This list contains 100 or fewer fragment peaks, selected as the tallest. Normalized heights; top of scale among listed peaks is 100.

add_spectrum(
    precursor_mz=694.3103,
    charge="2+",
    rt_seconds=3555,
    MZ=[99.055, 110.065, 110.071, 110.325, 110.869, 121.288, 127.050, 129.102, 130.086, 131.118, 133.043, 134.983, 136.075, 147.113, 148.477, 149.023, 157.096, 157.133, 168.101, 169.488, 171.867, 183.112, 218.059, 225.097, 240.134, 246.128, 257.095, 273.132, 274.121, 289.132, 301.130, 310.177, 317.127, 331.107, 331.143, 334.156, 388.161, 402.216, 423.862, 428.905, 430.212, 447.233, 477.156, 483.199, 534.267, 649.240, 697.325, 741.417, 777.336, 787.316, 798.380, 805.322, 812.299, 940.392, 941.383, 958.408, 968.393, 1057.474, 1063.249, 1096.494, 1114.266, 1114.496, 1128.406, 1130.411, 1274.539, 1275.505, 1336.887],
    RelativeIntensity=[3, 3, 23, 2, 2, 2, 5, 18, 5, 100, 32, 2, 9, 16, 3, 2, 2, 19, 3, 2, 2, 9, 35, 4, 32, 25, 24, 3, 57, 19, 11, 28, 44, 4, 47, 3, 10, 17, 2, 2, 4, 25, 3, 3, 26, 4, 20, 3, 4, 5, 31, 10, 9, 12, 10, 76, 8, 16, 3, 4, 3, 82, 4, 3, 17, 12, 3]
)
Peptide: IC(cam)GVC(cam)TYSHYK
Certainty: 0.99
Precursor error: +0.0 ppm | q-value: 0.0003 | Precursor neutral mass: 1386.606 Da | Stretches of unproven order: none
Interpreted peaks:
m/z 110.071: Imm-H
m/z 129.102: y1-H2O
m/z 130.086: y1-NH3
m/z 133.043: Imm-C(cam)
m/z 136.075: Imm-Y
m/z 147.113: y1
m/z 157.096: internal-GV
m/z 218.059: internal-C(cam)G
m/z 225.097: internal-SH
m/z 246.128: a2
m/z 273.132: internal-HY-CO
m/z 274.121: b2
m/z 301.130: internal-HY
m/z 310.177: y2
m/z 317.127: internal-C(cam)GV
m/z 331.143: b3
m/z 388.161: internal-YSH
m/z 402.216: a4
m/z 430.212: b4
m/z 447.233: y3
m/z 477.156: internal-C(cam)GVC(cam)
m/z 534.267: y4
m/z 697.325: y5
m/z 798.380: y6
m/z 940.392: y7-H2O
m/z 941.383: b8
m/z 958.408: y7
m/z 1057.474: y8
m/z 1096.494: y9-H2O
m/z 1114.496: y9
m/z 1274.539: y10

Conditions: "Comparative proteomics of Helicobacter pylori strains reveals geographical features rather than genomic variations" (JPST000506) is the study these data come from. Recorded for this sample: organism: Helicobacter pylori. Enzyme used for proteolysis: trypsin.